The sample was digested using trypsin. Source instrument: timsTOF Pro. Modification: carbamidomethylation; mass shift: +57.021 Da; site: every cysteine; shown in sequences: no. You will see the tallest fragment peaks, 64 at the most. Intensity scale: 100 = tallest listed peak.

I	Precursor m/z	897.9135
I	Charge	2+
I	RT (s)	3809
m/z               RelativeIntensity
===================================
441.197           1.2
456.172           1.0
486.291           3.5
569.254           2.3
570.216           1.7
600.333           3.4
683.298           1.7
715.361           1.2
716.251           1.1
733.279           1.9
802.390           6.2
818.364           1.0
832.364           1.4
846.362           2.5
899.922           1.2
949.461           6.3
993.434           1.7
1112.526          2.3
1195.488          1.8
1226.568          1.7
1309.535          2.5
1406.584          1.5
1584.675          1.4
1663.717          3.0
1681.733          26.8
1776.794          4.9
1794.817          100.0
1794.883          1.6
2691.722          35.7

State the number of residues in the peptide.
15 residues.

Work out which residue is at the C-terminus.
The residue is lysine (K).

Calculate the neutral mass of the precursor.
1793.812 Da; that is (m/z − 1.00728) times 2.

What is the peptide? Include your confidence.
IPDDQNYFSDNPLEK (99%)

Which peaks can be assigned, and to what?
b4 (441.197), internal-PDDQ (456.172), y4 (486.291), b5 (569.254), internal-PDDQN (570.216), y5 (600.333), b6 (683.298), y6 (715.361), internal-PDDQNY (733.279), y7 (802.390), a7 (818.364), y14-H2O^2+ (832.364), b7 (846.362), y8 (949.461), b8 (993.434), y9 (1112.526), b10 (1195.488), y10 (1226.568), b11 (1309.535), b12 (1406.584), y13 (1584.675), y14-H2O (1663.717), y14 (1681.733), prec (1794.817)

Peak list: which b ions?
b4, b5, b6, b7, b8, b10, b11 and b12.

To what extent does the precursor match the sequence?
Error in ppm: +0.9 (calculated m/z 897.9127).

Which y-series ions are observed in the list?
y4, y5, y6, y7, y8, y9, y10, y13 and y14.

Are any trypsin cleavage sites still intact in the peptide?
The peptide contains none.